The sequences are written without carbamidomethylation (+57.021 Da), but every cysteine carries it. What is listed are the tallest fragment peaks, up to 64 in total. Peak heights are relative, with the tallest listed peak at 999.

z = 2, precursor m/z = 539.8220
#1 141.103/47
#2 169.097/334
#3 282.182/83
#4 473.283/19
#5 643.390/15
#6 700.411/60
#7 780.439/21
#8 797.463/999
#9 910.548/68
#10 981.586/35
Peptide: PAIPGGLGLGAR, 0.99
PTMs: none; Formula: C48H83N15O13; Monoisotopic mass: 1077.6295 Da; Bonds covered: 6 of 11; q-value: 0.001; Protein match: Coiled-coil domain-containing protein 6 isoform X1 (LOC113494929, A0A7E5VLT3); Residues: 374-385; Residues whose order the peaks leave open: G6-L7, G8-R12
Fragment matches:
| m/z | ion |
|---|---|
| 797.463 | y9 |
| 169.097 | b2 |
| 282.182 | b3 |
| 910.548 | y10 |
| 700.411 | y8 |
| 141.103 | a2 |
| 981.586 | y11 |
| 780.439 | y9-NH3 |
| 473.283 | y5 |
| 643.390 | y7 |

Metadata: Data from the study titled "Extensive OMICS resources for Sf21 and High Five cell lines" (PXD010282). Species in the dataset: Spodoptera frugiperda and Trichoplusia ni. Conditions of this sample: strain: High Five; material: cells; extract: tryptic peptides, high pH reversed-phase prefractionated; method: MaxQuant Andromeda peak list, HCD FTMS. The proteins had been digested by trypsin. Note that fragments of known charge are reported as if singly charged.